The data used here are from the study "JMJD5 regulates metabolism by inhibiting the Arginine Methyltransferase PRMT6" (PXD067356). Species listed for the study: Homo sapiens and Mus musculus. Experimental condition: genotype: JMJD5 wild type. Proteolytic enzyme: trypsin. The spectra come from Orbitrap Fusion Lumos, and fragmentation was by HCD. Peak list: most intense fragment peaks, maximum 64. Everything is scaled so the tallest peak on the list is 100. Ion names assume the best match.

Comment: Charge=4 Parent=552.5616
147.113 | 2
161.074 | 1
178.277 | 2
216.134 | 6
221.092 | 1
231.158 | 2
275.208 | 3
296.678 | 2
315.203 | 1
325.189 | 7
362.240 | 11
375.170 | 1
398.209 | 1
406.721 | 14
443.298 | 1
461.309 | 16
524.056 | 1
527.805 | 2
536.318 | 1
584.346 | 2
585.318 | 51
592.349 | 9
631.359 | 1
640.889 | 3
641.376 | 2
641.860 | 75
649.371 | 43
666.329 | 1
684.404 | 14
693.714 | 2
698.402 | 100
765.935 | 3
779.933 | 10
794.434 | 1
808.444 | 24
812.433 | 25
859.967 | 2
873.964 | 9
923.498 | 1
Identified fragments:
mz,ion
147.113,y1+
275.208,y2+
362.240,y3+
461.309,y4+
231.158,y4++
592.349,y5+
296.678,y5++
649.371,y6+
325.189,y6++
812.433,y7+
406.721,y7++
536.318,y14+++
527.805,b9++
585.318,b10++
641.860,b11++
698.402,b12++
779.933,b13++
808.444,b14++
873.964,b15++
923.498,b16++
443.298,y4-H2O+
631.359,y6-H2O+
398.209,y7-NH3++
216.134,int. SK
221.092,int. YG
315.203,int. VSK
375.170,int. GMVS
Sequences that fit:
1. DESIRLRALDLLYGMVSKK (0.99)
Mods: none
Elemental formula: C97H167N27O29S
Monoisotopic mass: 2206.2144 Da
Mass error: +1.3 ppm
Intensity explained: 92%
Measured neutral mass: 2206.217 Da